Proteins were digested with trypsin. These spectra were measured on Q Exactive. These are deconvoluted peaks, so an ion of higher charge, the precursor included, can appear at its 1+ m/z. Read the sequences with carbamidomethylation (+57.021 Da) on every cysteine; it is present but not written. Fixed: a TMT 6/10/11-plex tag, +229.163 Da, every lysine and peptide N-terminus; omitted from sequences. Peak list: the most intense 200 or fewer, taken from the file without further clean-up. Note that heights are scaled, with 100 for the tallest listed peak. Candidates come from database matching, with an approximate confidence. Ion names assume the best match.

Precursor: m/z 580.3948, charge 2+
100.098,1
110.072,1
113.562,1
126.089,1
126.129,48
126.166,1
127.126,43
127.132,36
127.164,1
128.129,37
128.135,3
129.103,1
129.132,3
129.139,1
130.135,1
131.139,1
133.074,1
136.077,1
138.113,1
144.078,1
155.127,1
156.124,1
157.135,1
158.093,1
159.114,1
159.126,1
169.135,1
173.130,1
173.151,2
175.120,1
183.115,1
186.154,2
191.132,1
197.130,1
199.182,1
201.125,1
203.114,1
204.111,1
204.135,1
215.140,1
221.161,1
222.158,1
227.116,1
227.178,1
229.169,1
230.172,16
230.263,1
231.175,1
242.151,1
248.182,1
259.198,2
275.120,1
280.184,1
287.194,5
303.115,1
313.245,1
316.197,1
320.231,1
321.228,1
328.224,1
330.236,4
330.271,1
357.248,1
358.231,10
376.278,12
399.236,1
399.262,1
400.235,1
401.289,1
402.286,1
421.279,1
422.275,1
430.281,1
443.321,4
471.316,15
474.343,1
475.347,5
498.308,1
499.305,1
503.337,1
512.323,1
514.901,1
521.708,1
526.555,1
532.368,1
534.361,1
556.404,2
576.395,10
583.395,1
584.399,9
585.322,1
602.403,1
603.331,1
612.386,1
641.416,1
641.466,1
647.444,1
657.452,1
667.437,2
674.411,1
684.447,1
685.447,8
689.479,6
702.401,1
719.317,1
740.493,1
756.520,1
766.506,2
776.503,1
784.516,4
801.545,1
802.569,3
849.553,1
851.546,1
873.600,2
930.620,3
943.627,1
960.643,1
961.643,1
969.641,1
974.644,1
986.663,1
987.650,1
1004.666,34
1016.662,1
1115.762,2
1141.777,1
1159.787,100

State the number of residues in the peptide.
Length: 7 residues.

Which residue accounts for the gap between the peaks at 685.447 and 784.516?
A gap of 99.069 fits valine (V), residue mass 99.068.

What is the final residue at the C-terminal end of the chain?
Lysine (K).

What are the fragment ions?
126.129 tag reporter; 127.126 tag reporter; 127.132 tag reporter; 128.129 tag reporter; 128.135 tag reporter; 129.132 tag reporter; 129.139 tag reporter; 130.135 tag reporter; 131.139 tag reporter; 230.172 whole tag; 231.175 whole tag 13C; 259.198 a_1; 287.194 b_1; 328.224 int LIT; 330.236 a_2; 358.231 b_2; 376.278 y_1; 399.262 int ALIT; 443.321 a_3; 471.316 b_3; 475.347 y_2; 556.404 a_4; 576.395 y_3; 584.399 b_4; 657.452 a_5; 667.437 b_5-H2O; 685.447 b_5; 689.479 y_4; 756.520 a_6; 766.506 b_6-H2O; 784.516 b_6; 802.569 y_5; 873.600 y_6; 1159.787 precursor

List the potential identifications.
{"GALITVK": "confident"}

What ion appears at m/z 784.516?
The signal at m/z 784.516 corresponds to b_6, namely the first 6 residues (GALITV), charge 1+.

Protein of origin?
Beta-ketothiolase BktB (bktB, Q0KBP1), residues 356 to 362; number of other genes with the same peptide: 1.